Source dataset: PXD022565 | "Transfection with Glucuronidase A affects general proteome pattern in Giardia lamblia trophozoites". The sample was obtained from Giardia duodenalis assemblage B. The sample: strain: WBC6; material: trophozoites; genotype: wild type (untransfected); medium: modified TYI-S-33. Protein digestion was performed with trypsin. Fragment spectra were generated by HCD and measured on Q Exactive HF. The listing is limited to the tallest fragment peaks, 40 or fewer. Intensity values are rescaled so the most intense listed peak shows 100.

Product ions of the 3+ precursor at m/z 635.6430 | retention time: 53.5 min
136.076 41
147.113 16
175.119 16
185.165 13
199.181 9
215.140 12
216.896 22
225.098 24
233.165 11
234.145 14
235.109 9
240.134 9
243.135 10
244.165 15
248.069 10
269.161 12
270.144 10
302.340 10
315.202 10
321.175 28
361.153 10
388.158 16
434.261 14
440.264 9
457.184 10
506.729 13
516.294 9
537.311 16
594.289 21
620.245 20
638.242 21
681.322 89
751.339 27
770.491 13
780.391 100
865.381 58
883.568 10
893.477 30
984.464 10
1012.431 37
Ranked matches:
1. SHYSYLNFLVSC(cam)LSSK (secure, 99%)
Calculated mass: 1903.9138 Da; Error: -3.5 ppm; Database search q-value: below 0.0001; Measured neutral mass: 1903.907 Da
Fragment ions: 136.08 imm(Y), 147.11 y1, 225.10 b2, 234.15 y2, 248.07 internal SC(cam), 321.18 y3, 361.15 internal SC(cam)L, 388.16 b3, 434.26 y4, 457.18 b4-18, 506.73 b8(2+), 594.29 y5, 620.25 b5-18, 681.32 y6, 751.34 b6, 780.39 y7, 865.38 b7, 893.48 y8